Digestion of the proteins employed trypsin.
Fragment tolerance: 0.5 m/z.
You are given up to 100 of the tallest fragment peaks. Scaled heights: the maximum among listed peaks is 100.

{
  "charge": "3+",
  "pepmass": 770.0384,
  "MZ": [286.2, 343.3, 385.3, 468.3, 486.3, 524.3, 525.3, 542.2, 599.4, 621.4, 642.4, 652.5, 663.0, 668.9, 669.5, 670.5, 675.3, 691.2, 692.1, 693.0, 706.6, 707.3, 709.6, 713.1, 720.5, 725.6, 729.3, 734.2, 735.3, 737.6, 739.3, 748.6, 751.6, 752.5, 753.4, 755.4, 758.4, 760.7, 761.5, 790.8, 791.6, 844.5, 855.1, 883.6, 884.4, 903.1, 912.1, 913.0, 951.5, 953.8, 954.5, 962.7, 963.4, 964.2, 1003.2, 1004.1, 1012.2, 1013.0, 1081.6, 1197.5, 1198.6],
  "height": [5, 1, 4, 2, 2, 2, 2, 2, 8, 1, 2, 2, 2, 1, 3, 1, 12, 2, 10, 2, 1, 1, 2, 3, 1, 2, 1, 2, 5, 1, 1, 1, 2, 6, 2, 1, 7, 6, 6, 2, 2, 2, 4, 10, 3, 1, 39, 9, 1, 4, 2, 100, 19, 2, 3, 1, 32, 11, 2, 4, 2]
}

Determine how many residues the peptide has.
21 residues in total.

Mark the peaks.
b3 286.2
b4 385.3
y18^3+ 675.3
y12^2+ 709.6
y13^2+ 790.8
y14^2+ 855.1
y15^2+ 883.6
y16^2+ 912.1
y17^2+ 962.7
y18-H2O^2+ 1003.2
y18^2+ 1012.2

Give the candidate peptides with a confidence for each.
DGLVTGGQYNSHQGC[Carbamidomethyl]LPYTIK
Match probability: 0.99

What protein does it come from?
Cathepsin B-like cysteine proteinase (CGI_10027022, K1QS40), residues 173 to 193 (shared; other genes: 2).

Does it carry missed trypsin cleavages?
No missed cleavages.